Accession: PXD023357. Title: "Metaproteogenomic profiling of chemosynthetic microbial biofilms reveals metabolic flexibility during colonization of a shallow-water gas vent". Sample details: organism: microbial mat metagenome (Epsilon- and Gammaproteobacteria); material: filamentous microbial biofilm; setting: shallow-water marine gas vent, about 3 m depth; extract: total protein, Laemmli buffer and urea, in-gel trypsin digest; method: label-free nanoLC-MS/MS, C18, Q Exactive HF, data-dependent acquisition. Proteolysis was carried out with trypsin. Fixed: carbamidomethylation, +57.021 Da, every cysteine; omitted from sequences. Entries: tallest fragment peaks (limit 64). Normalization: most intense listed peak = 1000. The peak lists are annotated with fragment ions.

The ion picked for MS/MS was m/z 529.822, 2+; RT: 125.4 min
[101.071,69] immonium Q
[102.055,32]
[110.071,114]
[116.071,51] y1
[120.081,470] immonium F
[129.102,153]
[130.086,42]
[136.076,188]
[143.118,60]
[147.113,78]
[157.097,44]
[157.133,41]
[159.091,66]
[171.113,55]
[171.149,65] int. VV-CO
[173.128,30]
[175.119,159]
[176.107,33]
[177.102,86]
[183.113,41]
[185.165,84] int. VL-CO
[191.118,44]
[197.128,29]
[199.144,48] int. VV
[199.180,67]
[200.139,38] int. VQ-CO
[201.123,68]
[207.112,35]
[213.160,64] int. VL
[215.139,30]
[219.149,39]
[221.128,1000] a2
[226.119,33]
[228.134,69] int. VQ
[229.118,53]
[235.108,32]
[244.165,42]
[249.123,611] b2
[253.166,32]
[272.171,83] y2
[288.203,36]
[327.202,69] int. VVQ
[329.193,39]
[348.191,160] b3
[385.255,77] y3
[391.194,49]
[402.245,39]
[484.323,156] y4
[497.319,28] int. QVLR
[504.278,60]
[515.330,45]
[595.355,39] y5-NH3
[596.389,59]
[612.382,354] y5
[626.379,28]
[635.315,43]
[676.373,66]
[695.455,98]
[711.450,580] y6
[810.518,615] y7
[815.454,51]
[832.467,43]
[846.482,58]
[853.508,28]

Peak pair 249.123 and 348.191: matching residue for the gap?
Difference 99.068, in line with valine (V) (residue mass 99.068).

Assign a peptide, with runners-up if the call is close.
TFVVQVLRP, 99%

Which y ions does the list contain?
y1, y2, y3, y4, y5, y6 and y7.

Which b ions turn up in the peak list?
b2 and b3.

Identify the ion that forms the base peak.
At m/z 221.128: a2, corresponding to the first 2 residues (TF), charge 1+, minus CO.